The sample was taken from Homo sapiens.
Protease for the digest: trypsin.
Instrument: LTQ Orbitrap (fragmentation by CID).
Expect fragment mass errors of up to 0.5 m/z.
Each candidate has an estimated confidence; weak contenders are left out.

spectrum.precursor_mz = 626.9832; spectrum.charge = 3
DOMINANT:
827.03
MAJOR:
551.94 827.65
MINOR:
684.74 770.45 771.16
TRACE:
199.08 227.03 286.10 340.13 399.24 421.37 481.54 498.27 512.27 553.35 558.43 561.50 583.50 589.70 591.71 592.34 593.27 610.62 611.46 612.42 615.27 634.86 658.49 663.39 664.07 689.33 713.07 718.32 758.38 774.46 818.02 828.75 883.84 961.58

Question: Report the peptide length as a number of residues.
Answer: 15 residues in total.

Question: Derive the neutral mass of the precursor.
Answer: 1877.928 Da = 3 × (m/z − 1.00728).

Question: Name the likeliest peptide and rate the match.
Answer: LILD(cam)VFC(cam)GSQMHFVR [strong, 90%]

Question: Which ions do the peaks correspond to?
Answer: y4 = 558.43 | y8 = 961.58 | y8++ = 481.54 | y9++ = 561.50 | y11++ = 684.74 | y12++ = 770.45 | y13++ = 827.03 | y13+++ = 551.94 | y14++ = 883.84 | b5 = 611.46